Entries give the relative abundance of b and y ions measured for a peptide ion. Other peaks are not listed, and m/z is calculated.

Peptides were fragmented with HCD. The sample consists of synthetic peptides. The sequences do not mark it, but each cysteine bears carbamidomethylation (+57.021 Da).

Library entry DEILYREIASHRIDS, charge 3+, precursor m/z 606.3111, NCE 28
m/z 106.050, intensità 9 <y1>; m/z 221.077, intensità 10 <y2>; m/z 245.077, intensità 701 <b2>; m/z 314.164, intensità 53 <y5++>; m/z 334.161, intensità 3 <y3>; m/z 357.680, intensità 82 <y6++>
m/z 358.161, intensità 210 <b3>; m/z 393.199, intensità 73 <y7++>; m/z 395.708, intensità 15 <b6++>; m/z 449.741, intensità 47 <y8++>; m/z 460.230, intensità 38 <b7++>; m/z 471.245, intensità 33 <b4>
m/z 490.262, intensità 37 <y4>; m/z 514.262, intensità 5 <y9++>; m/z 516.772, intensità 11 <b8++>; m/z 552.290, intensità 13 <b9++>; m/z 592.313, intensità 89 <y10++>; m/z 595.806, intensità 3 <b10++>
m/z 627.321, intensità 70 <y5>; m/z 664.336, intensità 6 <b11++>; m/z 673.844, intensità 493 <y11++>; m/z 714.353, intensità 154 <y6>; m/z 730.386, intensità 999 <y12++>; m/z 742.386, intensità 19 <b12++>
m/z 785.390, intensità 166 <y7>; m/z 786.928, intensità 653 <y13++>; m/z 790.409, intensità 9 <b6>; m/z 798.928, intensità 8 <b13++>; m/z 851.450, intensità 11 <y14++>; m/z 856.442, intensità 28 <b14++>
m/z 898.474, intensità 10 <y8>; m/z 919.452, intensità 99 <b7>; m/z 1027.517, intensità 10 <y9>; m/z 1032.536, intensità 24 <b8>; m/z 1103.573, intensità 17 <b9>; m/z 1190.605, intensità 10 <b10>

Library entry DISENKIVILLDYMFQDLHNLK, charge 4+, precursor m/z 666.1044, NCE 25
m/z 147.113, intensità 88 <y1>; m/z 229.118, intensità 494 <b2>; m/z 450.245, intensità 72 <b8++>; m/z 506.787, intensità 120 <b9++>; m/z 507.772, intensità 124 <y8++>; m/z 511.299, intensità 83 <y4>
m/z 563.329, intensità 106 <b10++>; m/z 573.292, intensità 80 <y9++>; m/z 654.824, intensità 208 <y10++>; m/z 712.337, intensità 478 <y11++>; m/z 768.879, intensità 563 <y12++>; m/z 800.415, intensità 124 <b7>
m/z 811.766, intensità 999 <y20+++>; m/z 825.421, intensità 470 <y13++>; m/z 881.963, intensità 267 <y14++>; m/z 899.483, intensità 342 <b8>; m/z 1012.567, intensità 234 <b9>; m/z 1125.651, intensità 99 <b10>

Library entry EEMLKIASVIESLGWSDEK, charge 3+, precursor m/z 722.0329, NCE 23
m/z 147.113, intensità 25 <y1>; m/z 259.092, intensità 40 <b2>; m/z 276.155, intensità 43 <y2>; m/z 390.133, intensità 20 <b3>; m/z 391.182, intensità 54 <y3>; m/z 408.220, intensità 4 <b7++>
m/z 417.703, intensità 24 <y7++>; m/z 461.219, intensità 31 <y8++>; m/z 478.214, intensità 146 <y4>; m/z 501.270, intensità 83 <b9++>; m/z 503.217, intensità 21 <b4>; m/z 525.741, intensità 38 <y9++>
m/z 557.812, intensità 89 <b10++>; m/z 582.283, intensità 75 <y10++>; m/z 622.334, intensità 141 <b11++>; m/z 631.312, intensità 12 <b5>; m/z 664.294, intensità 215 <y5>; m/z 665.850, intensità 122 <b12++>
m/z 721.315, intensità 999 <y6>; m/z 744.396, intensità 15 <b6>; m/z 750.903, intensità 41 <b14++>; m/z 815.433, intensità 40 <b7>; m/z 831.441, intensità 23 <y15++>; m/z 834.399, intensità 148 <y7>
m/z 843.942, intensità 15 <b15++>; m/z 887.458, intensità 12 <b16++>; m/z 887.983, intensità 19 <y16++>; m/z 902.465, intensità 34 <b8>; m/z 921.431, intensità 289 <y8>; m/z 944.972, intensità 11 <b17++>
m/z 953.503, intensità 34 <y17++>; m/z 1001.534, intensità 215 <b9>; m/z 1050.474, intensità 227 <y9>; m/z 1114.618, intensità 62 <b10>; m/z 1163.558, intensità 52 <y10>; m/z 1243.660, intensità 19 <b11>
m/z 1330.692, intensità 18 <b12>; m/z 1500.798, intensità 5 <b14>

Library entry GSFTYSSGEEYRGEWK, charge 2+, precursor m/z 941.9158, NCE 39
m/z 145.061, intensità 128 <b2>; m/z 147.113, intensità 255 <y1>; m/z 292.129, intensità 146 <b3>; m/z 333.192, intensità 293 <y2>; m/z 393.177, intensità 260 <b4>; m/z 519.256, intensità 211 <y4>
m/z 838.421, intensità 472 <y6>; m/z 967.463, intensità 342 <y7>; m/z 1153.527, intensità 460 <y9>; m/z 1240.559, intensità 530 <y10>; m/z 1327.591, intensità 999 <y11>; m/z 1490.655, intensità 364 <y12>

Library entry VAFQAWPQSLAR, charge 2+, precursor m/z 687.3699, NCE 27
m/z 171.113, intensità 72 <b2>; m/z 175.119, intensità 23 <y1>; m/z 246.156, intensità 24 <y2>; m/z 318.181, intensità 56 <b3>; m/z 336.195, intensità 35 <y6++>; m/z 359.240, intensità 15 <y3>
m/z 429.235, intensità 23 <y7++>; m/z 446.240, intensità 41 <b4>; m/z 517.277, intensità 120 <b5>; m/z 528.783, intensità 24 <y9++>; m/z 574.331, intensità 25 <y5>; m/z 602.317, intensità 56 <y10++>
m/z 637.836, intensità 3 <y11++>; m/z 671.383, intensità 999 <y6>; m/z 703.356, intensità 77 <b6>; m/z 800.409, intensità 6 <b7>; m/z 857.463, intensità 434 <y7>; m/z 928.500, intensità 405 <y8>
m/z 1015.500, intensità 2 <b9>; m/z 1056.558, intensità 115 <y9>; m/z 1199.621, intensità 2 <b11>; m/z 1203.627, intensità 37 <y10>; m/z 1274.664, intensità 8 <y11>

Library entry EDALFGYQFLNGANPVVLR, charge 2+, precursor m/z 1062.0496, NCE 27
m/z 175.119, intensità 219 <y1>; m/z 245.077, intensità 84 <b2>; m/z 288.203, intensità 448 <y2>; m/z 316.114, intensità 632 <b3>; m/z 387.271, intensità 278 <y3>; m/z 429.198, intensità 281 <b4>
m/z 486.340, intensità 38 <y4>; m/z 576.266, intensità 164 <b5>; m/z 583.393, intensità 802 <y5>; m/z 633.288, intensità 75 <b6>; m/z 697.436, intensità 324 <y6>; m/z 768.473, intensità 127 <y7>
m/z 796.351, intensità 129 <b7>; m/z 825.494, intensità 624 <y8>; m/z 847.954, intensità 100 <y15++>; m/z 904.496, intensità 61 <y16++>; m/z 924.410, intensità 158 <b8>; m/z 939.537, intensità 999 <y9>
m/z 1052.621, intensità 751 <y10>; m/z 1071.478, intensità 104 <b9>; m/z 1184.562, intensità 96 <b10>; m/z 1199.690, intensità 950 <y11>; m/z 1327.748, intensità 758 <y12>; m/z 1490.811, intensità 296 <y13>
m/z 1547.833, intensità 985 <y14>; m/z 1694.901, intensità 361 <y15>

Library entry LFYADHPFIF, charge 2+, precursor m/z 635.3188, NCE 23
m/z 166.086, intensità 322 <y1>; m/z 261.160, intensità 538 <b2>; m/z 279.170, intensità 85 <y2>; m/z 422.703, intensità 7 <b7++>; m/z 424.223, intensità 82 <b3>; m/z 495.260, intensità 27 <b4>
m/z 496.237, intensità 130 <b8++>; m/z 505.243, intensità 82 <y8++>; m/z 523.292, intensità 72 <y4>; m/z 552.779, intensità 201 <b9++>; m/z 578.777, intensità 55 <y9++>; m/z 610.287, intensità 18 <b5>
m/z 660.350, intensità 22 <y5>; m/z 747.346, intensità 56 <b6>; m/z 775.377, intensità 76 <y6>; m/z 844.399, intensità 137 <b7>; m/z 846.414, intensità 195 <y7>; m/z 991.467, intensità 245 <b8>
m/z 1009.478, intensità 999 <y8>; m/z 1104.551, intensità 331 <b9>; m/z 1156.546, intensità 111 <y9>

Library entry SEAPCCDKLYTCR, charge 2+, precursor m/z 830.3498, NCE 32
m/z 217.082, intensità 228 <b2>; m/z 288.119, intensità 39 <b3>; m/z 436.197, intensità 57 <y3>; m/z 599.261, intensità 115 <y4>; m/z 638.268, intensità 127 <y9++>; m/z 686.794, intensità 999 <y10++>
m/z 712.345, intensità 111 <y5>; m/z 722.312, intensità 342 <y11++>; m/z 840.440, intensità 140 <y6>; m/z 955.467, intensità 56 <y7>; m/z 1115.497, intensità 60 <y8>; m/z 1275.528, intensità 101 <y9>
m/z 1372.581, intensità 186 <y10>

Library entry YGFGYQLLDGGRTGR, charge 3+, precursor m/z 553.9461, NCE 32
m/z 175.119, intensità 59 <y1>; m/z 221.092, intensità 248 <b2>; m/z 232.140, intensità 11 <y2>; m/z 302.170, intensità 517 <y6++>; m/z 333.188, intensità 25 <y3>; m/z 359.683, intensità 350 <y7++>
m/z 368.160, intensità 52 <b3>; m/z 416.225, intensità 180 <y8++>; m/z 425.182, intensità 46 <b4>; m/z 472.767, intensità 269 <y9++>; m/z 536.797, intensità 342 <y10++>; m/z 546.311, intensità 12 <y5>
m/z 588.245, intensità 7 <b5>; m/z 603.332, intensità 293 <y6>; m/z 618.328, intensità 314 <y11++>; m/z 646.839, intensità 999 <y12++>; m/z 718.359, intensità 114 <y7>; m/z 720.373, intensità 342 <y13++>
m/z 748.884, intensità 676 <y14++>; m/z 829.388, intensità 7 <b7>; m/z 831.443, intensità 33 <y8>; m/z 944.527, intensità 13 <y9>

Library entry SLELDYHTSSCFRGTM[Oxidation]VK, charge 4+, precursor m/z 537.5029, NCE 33
m/z 147.113, intensità 608 <y1>; m/z 201.123, intensità 783 <b2>; m/z 246.181, intensità 45 <y2>; m/z 476.224, intensità 406 <y12+++>; m/z 507.747, intensità 53 <y8++>; m/z 530.578, intensità 199 <y13+++>
m/z 551.286, intensità 83 <y5>; m/z 568.920, intensità 370 <y14+++>; m/z 594.779, intensità 322 <y10++>; m/z 606.615, intensità 324 <y15+++>; m/z 645.302, intensità 999 <y11++>; m/z 649.629, intensità 687 <y16+++>
m/z 713.832, intensità 663 <y12++>; m/z 795.364, intensità 160 <y13++>; m/z 852.877, intensità 331 <y14++>

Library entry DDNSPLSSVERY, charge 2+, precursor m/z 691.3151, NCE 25
m/z 182.081, intensità 24 <y1>; m/z 231.061, intensità 125 <b2>; m/z 338.182, intensità 124 <y2>; m/z 345.104, intensità 234 <b3>; m/z 427.224, intensità 3 <y7++>; m/z 432.136, intensità 556 <b4>
m/z 467.225, intensità 150 <y3>; m/z 475.751, intensità 379 <y8++>; m/z 519.267, intensità 84 <y9++>; m/z 529.189, intensità 33 <b5>; m/z 566.293, intensità 111 <y4>; m/z 576.288, intensità 48 <y10++>
m/z 600.778, intensità 57 <b11++>; m/z 633.802, intensità 7 <y11++>; m/z 642.273, intensità 59 <b6>; m/z 653.325, intensità 262 <y5>; m/z 729.305, intensità 36 <b7>; m/z 740.357, intensità 346 <y6>
m/z 816.337, intensità 12 <b8>; m/z 853.441, intensità 92 <y7>; m/z 915.405, intensità 8 <b9>; m/z 950.494, intensità 999 <y8>; m/z 1037.526, intensità 123 <y9>; m/z 1044.448, intensità 10 <b10>
m/z 1151.569, intensità 21 <y10>; m/z 1200.549, intensità 7 <b11>

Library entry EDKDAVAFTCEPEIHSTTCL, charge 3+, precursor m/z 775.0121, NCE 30
m/z 132.102, intensità 136 <y1>; m/z 245.077, intensità 35 <b2>; m/z 292.133, intensità 422 <y2>; m/z 393.180, intensità 85 <y3>; m/z 480.726, intensità 45 <y8++>; m/z 488.199, intensità 55 <b4>
m/z 489.232, intensità 66 <b9++>; m/z 529.253, intensità 165 <y9++>; m/z 559.236, intensità 136 <b5>; m/z 581.260, intensità 56 <y5>; m/z 658.304, intensità 272 <b6>; m/z 718.319, intensità 319 <y6>
m/z 724.313, intensità 30 <y12++>; m/z 729.341, intensità 375 <b7>; m/z 831.403, intensità 194 <y7>; m/z 876.410, intensità 233 <b8>; m/z 915.404, intensità 29 <b16++>; m/z 960.445, intensità 92 <y8>
m/z 977.457, intensità 83 <b9>; m/z 1057.498, intensità 999 <y9>; m/z 1186.541, intensità 109 <y10>; m/z 1266.531, intensità 39 <b11>; m/z 1346.572, intensità 135 <y11>; m/z 1447.619, intensità 52 <y12>

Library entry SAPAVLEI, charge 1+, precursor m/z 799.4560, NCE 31
m/z 159.076, intensità 26 <b2>; m/z 256.129, intensità 272 <b3>; m/z 261.145, intensità 109 <y2>; m/z 327.166, intensità 999 <b4>; m/z 374.229, intensità 80 <y3>; m/z 426.235, intensità 725 <b5>
m/z 473.297, intensità 40 <y4>; m/z 539.319, intensità 168 <b6>; m/z 641.387, intensità 557 <y6>; m/z 668.361, intensità 80 <b7>

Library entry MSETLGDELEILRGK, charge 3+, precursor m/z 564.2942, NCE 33
m/z 147.113, intensità 61 <y1>; m/z 204.134, intensità 145 <y2>; m/z 219.080, intensità 447 <b2>; m/z 237.163, intensità 10 <y4++>; m/z 293.705, intensità 57 <y5++>; m/z 348.122, intensità 74 <b3>
m/z 358.227, intensità 40 <y6++>; m/z 360.235, intensità 321 <y3>; m/z 414.769, intensità 99 <y7++>; m/z 449.170, intensità 68 <b4>; m/z 473.319, intensità 571 <y4>; m/z 479.290, intensità 134 <y8++>
m/z 536.803, intensità 108 <y9++>; m/z 562.254, intensità 20 <b5>; m/z 565.314, intensità 798 <y10++>; m/z 586.404, intensità 732 <y5>; m/z 621.856, intensità 629 <y11++>; m/z 672.380, intensità 796 <y12++>
m/z 715.446, intensità 999 <y6>; m/z 734.303, intensità 31 <b7>; m/z 736.901, intensità 393 <y13++>; m/z 780.417, intensità 930 <y14++>; m/z 828.530, intensità 482 <y7>; m/z 863.345, intensità 34 <b8>
m/z 957.573, intensità 288 <y8>; m/z 1072.600, intensità 198 <y9>; m/z 1129.621, intensità 883 <y10>; m/z 1242.705, intensità 166 <y11>; m/z 1343.753, intensità 78 <y12>